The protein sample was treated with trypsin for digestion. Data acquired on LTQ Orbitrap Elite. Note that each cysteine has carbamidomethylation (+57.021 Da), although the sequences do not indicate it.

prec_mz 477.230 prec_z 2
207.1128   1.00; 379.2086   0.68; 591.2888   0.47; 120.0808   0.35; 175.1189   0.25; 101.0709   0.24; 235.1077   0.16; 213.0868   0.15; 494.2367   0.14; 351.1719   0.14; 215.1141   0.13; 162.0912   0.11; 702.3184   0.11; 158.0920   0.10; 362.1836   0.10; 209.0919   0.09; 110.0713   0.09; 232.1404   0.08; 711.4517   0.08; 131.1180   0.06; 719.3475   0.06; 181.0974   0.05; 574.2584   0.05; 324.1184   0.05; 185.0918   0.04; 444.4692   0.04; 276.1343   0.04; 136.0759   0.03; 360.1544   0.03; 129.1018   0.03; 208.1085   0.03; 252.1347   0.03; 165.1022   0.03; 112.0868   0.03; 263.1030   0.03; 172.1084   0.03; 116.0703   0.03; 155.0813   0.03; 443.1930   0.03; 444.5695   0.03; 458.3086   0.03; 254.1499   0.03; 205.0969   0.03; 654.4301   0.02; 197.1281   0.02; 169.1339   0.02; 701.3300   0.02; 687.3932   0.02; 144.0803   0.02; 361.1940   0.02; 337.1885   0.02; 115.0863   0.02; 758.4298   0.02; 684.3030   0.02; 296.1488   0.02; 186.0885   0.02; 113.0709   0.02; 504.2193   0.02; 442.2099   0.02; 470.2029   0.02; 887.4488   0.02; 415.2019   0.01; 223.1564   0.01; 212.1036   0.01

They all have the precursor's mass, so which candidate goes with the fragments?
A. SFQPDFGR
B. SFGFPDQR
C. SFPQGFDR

SFQPDFGR, labeled A.

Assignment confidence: firm, 99%
What each peak is: 175.1189 y1, 232.1404 y2, 379.2086 y3, 494.2367 y4, 591.2888 y5, 296.1488 y5 2+, 719.3475 y6, 235.1077 b2, 158.0920 y1-NH3, 215.1141 y2-NH3, 362.1836 y3-NH3, 574.2584 y5-NH3, 701.3300 y6-H2O, 702.3184 y6-NH3, 351.1719 y6-H2O 2+, 442.2099 b4-H2O, 443.1930 b4-NH3, 207.1128 a2, 185.0918 PD-CO internal, 205.0969 FG internal, 213.0868 PD internal, 263.1030 DF internal, 276.1343 FQ internal, 360.1544 PDF internal, 101.0709 imm. Q, 112.0868 imm. R-NH3, 120.0808 imm. F